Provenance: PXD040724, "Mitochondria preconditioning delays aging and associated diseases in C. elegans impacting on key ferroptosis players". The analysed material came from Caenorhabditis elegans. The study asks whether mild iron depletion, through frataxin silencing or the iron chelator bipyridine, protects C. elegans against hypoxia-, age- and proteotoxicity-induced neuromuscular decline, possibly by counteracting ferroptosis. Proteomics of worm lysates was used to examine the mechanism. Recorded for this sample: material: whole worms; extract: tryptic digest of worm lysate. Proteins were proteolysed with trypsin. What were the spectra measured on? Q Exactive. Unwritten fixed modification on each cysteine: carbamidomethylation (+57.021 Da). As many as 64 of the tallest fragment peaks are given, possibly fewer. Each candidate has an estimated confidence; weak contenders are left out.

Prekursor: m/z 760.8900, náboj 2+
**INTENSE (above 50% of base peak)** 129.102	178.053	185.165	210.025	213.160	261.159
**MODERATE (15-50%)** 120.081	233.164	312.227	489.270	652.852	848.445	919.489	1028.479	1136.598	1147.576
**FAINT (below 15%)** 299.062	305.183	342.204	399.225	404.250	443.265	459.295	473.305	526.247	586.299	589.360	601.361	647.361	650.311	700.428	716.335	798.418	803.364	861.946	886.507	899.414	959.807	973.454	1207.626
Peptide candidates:
  SEPASYWVQLVNK [0.99]
PTMs: none
Molecular formula: C70H105N17O21
Bond coverage: 7 of 12
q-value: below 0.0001
Protein match: Uncharacterized protein C05D11.1 (C05D11.1, P48053)
Protein's organism: Caenorhabditis elegans
Residues the ladder does not order: S1-E2, S5-Y6, L10-K13
Matched peaks: 129.102 y1-H2O, 652.852 y11^2+, 1136.598 y9, 886.507 y7, 342.204 y6-NH3^2+, 1207.626 y10, 700.428 y6, 601.361 y5, 473.305 y4